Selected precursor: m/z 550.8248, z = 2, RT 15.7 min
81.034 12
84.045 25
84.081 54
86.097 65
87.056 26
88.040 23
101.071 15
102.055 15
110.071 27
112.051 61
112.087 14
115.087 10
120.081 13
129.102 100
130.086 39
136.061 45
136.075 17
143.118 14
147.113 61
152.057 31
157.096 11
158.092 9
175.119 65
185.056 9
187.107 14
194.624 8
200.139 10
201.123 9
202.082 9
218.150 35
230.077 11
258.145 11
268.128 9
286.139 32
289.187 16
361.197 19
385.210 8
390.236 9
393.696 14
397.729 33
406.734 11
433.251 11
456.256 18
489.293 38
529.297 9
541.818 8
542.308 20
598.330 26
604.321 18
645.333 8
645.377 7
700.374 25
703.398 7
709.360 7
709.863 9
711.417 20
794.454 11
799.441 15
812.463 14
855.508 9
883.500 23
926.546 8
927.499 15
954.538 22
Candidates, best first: {"RLADAALTAAK": 0.99}
PTMs: none
Formula: C47H85N15O15
Theoretical neutral mass: 1099.6350 Da
Error: +0.1 ppm
Protein match: Zinc metalloprotease (CCNA_02914, A0A0H3CAA6)
Location: 42-52
Residues whose order the peaks leave open: R1-D4
Labelled peaks: 84.081 K-NH3 immonium, 86.097 L/I immonium, 88.040 D immonium, 112.087 R-NH3 immonium, 129.102 y1-H2O, 130.086 y1-NH3, 147.113 y1, 200.139 y2-H2O, 201.123 y2-NH3, 218.150 y2, 289.187 y3, 390.236 y4, 397.729 b8-H2O^2+, 406.734 b8^2+, 433.251 b9-H2O^2+, 456.256 b4, 541.818 prec-H2O^2+, 542.308 prec-NH3^2+, 598.330 b6, 711.417 b7, 794.454 b8-H2O, 812.463 b8, 855.508 a9, 883.500 b9, 926.546 a10, 954.538 b10

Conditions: Material from Caulobacter vibrioides NA1000 was analysed. Experimental condition: strain: NA1000; material: cells; genotype: wild type; time: exponential phase; medium: PYE; extract: SCX fraction, IMAC phosphopeptide enrichment. Proteins were subjected to digestion with trypsin. The instrument was Q Exactive, and the fragmentation method was HCD.